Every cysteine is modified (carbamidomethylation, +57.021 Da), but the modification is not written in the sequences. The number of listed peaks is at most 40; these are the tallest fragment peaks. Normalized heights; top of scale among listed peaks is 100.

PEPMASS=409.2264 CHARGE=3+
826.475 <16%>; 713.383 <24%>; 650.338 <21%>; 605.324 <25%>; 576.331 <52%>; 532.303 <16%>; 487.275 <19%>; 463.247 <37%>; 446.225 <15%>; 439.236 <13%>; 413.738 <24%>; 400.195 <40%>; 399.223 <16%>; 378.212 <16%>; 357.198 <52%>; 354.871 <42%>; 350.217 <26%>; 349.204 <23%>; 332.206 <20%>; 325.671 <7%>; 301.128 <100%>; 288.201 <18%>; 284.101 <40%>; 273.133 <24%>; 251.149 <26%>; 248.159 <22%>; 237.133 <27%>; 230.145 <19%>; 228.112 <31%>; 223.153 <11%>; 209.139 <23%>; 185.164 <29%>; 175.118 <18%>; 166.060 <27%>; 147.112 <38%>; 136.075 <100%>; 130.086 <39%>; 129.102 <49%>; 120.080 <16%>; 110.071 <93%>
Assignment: YHVLHINTTK
ID confidence: 99%
Mods: none
Molecular formula: C56H88N16O15
Calculated monoisotopic mass: 1224.6615 Da
Precursor mass error: -3.4 ppm
Explained intensity: 78%
Bond coverage: 9 of 9
From protein: Heparan sulfate 2-O-sulfotransferase 1 (HS2ST1, Q7LGA3)
Protein positions: 102-111
Neutral mass: 1224.657 Da
Order not shown by the fragments: none
Identified fragments:
826.475 <16%> y7; 713.383 <24%> y6; 650.338 <21%> b5; 605.324 <25%> unknown; 576.331 <52%> y5; 532.303 <16%> unknown; 487.275 <19%> internal HVLH; 463.247 <37%> y4; 446.225 <15%> y4-NH3; 439.236 <13%> b7++; 413.738 <24%> y7++; 400.195 <40%> b3; 399.223 <16%> unknown; 378.212 <16%> unknown; 357.198 <52%> y6++; 354.871 <42%> y9+++; 350.217 <26%> internal HVL; 349.204 <23%> y3; 332.206 <20%> unknown; 325.671 <7%> b5++; 301.128 <100%> b2; 288.201 <18%> unknown; 284.101 <40%> unknown; 273.133 <24%> a2; 251.149 <26%> internal LH; 248.159 <22%> y2; 237.133 <27%> internal HV; 230.145 <19%> y2-H2O; 228.112 <31%> unknown; 223.153 <11%> internal LH-CO; 209.139 <23%> internal HV-CO; 185.164 <29%> unknown; 175.118 <18%> unknown; 166.060 <27%> unknown; 147.112 <38%> y1; 136.075 <100%> immonium Y; 130.086 <39%> y1-NH3; 129.102 <49%> y1-H2O; 120.080 <16%> unknown; 110.071 <93%> immonium H

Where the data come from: Derived from Homo sapiens. Peptides were produced with trypsin as the protease. Fragmentation used: HCD.